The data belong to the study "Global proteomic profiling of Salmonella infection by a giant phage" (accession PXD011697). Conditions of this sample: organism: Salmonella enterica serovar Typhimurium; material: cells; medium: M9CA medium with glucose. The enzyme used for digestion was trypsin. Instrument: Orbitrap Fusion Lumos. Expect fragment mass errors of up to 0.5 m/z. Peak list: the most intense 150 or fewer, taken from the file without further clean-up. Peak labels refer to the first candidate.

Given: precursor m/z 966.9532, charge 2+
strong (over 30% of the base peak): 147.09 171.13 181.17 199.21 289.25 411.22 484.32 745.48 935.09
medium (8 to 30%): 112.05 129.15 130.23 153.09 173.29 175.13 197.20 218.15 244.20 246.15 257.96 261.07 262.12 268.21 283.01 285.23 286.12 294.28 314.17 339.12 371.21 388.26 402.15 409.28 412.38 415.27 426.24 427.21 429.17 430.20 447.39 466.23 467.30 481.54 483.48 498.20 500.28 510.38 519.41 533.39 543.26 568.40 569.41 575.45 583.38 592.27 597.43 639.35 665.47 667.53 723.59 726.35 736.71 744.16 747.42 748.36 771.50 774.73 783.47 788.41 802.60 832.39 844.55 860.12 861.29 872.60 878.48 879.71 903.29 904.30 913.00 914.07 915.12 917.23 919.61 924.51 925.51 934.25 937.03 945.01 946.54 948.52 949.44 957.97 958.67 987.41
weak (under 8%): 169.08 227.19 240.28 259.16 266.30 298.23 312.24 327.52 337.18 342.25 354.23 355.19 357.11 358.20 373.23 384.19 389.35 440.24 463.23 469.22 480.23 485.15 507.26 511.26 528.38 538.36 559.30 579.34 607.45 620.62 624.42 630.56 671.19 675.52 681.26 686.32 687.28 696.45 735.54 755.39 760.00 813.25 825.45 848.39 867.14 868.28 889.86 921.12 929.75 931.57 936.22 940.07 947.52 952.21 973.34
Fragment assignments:
y1-H2O 129.15
y1 147.09
a2 171.13
b2-H2O 181.17
b2 199.21
y2 218.15
y3 289.25
b3-H2O 294.28
b3 312.24
y4 388.26
y4 isotope 389.35
b4-H2O 409.28
b4 427.21
b5-H2O 466.23
b5 484.32
b5 isotope 485.15
y5 519.41
a6 569.41
b6-H2O 579.34
b6 597.43
b7 726.35
y7 745.48
y8 832.39
y9 946.54
y9 isotope 947.52
precursor-H2O++ 957.97
b9 987.41
Interpretation: (+26)-ATIDGLENM(ox)NSPEMVAAK [0.90]
Mods: an acetaldehyde adduct on the N-terminus and oxidation on M9; Precursor mass error: -2.6 ppm; Cleavages seen: 14 of 17; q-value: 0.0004; Residues whose order the peaks leave open: A1-T2, N8-M9, P12-E13